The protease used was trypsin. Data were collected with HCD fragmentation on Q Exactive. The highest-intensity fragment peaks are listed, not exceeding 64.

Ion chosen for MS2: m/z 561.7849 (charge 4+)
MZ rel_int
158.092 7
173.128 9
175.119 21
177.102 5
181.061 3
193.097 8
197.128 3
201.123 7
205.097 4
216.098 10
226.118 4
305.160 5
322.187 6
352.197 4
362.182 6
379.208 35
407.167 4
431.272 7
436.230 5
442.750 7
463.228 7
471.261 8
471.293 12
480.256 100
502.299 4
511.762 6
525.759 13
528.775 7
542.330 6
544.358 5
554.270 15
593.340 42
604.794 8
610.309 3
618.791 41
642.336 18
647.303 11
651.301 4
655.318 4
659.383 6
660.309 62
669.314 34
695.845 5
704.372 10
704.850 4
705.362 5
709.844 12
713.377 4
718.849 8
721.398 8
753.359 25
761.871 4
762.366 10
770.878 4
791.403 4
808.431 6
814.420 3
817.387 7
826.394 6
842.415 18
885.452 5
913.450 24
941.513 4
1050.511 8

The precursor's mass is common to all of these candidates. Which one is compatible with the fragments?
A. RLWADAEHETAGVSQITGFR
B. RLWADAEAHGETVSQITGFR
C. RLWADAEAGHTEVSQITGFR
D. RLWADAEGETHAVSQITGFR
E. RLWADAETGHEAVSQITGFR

RLWADAEAHGETVSQITGFR (B). How many b and y ions match? 14 for A, 19 for B, 17 for C, 14 for D and 14 for E.

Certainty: 0.99
Annotated peaks:
mz,ion
158.092,y1-NH3
173.128,internal TV-CO
175.119,y1
177.102,internal GF-CO
201.123,internal TV
205.097,internal GF
216.098,internal SQ
305.160,y2-NH3
322.187,y2
352.197,y6-H2O++
362.182,y3-NH3
379.208,y3
463.228,y4-NH3
480.256,y4
525.759,b9++
554.270,b10++
593.340,y5
618.791,b11++
642.336,b5
660.309,b12-H2O++
669.314,b12++
704.372,y6-NH3
709.844,b13-H2O++
713.377,b6
718.849,b13++
721.398,y6
753.359,b14-H2O++
762.366,b14++
791.403,y7-NH3
808.431,y7
814.420,a7
817.387,b15-H2O++
826.394,b15++
842.415,b7
885.452,a8
913.450,b8
1050.511,b9